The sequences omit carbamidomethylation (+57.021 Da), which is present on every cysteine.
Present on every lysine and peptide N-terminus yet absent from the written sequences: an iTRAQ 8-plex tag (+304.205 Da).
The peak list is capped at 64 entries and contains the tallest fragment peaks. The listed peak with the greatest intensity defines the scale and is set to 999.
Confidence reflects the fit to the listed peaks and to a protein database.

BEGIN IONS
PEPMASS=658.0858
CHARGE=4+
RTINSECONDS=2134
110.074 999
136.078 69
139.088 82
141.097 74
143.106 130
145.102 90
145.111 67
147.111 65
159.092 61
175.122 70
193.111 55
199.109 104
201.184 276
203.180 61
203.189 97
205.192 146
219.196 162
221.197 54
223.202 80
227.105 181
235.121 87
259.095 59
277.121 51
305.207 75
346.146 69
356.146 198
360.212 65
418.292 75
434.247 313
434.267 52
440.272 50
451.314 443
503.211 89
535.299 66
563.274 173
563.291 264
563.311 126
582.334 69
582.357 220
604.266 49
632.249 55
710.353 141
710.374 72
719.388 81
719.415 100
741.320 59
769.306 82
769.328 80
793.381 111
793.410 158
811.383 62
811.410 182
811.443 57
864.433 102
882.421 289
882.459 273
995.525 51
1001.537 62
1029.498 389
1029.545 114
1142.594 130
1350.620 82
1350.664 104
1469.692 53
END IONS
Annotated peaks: 451.314 y1; 582.357 y2; 719.415 y3; 360.212 y3^2; 995.525 y5; 1350.664 y8; 434.247 b1; 563.291 b2; 710.374 b3; 811.410 b4; 882.459 b5; 1142.594 b7; 1469.692 y9-18; 793.410 b4-18; 864.433 b5-18; 882.421 b12-18^2; 535.299 a2; 356.146 PEE internal; 503.211 PEEF internal; 632.249 PEEFE internal; 110.074 Imm-H
Peptide call: EEFTAFLHPEEFEHMK (99%)
Modified residues: only the fixed ones
Elemental formula: C107[13C]14H177N27[15N]2O34S
Precursor mass error: -0.1 ppm
Intensity explained: 50%
Organism: Felis catus
Observed mass: 2628.314 Da

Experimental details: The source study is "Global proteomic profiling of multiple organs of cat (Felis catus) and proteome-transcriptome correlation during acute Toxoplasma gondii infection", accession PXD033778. Source species: Felis catus. Protease used: trypsin. Mass spectrometer used: TripleTOF 5600.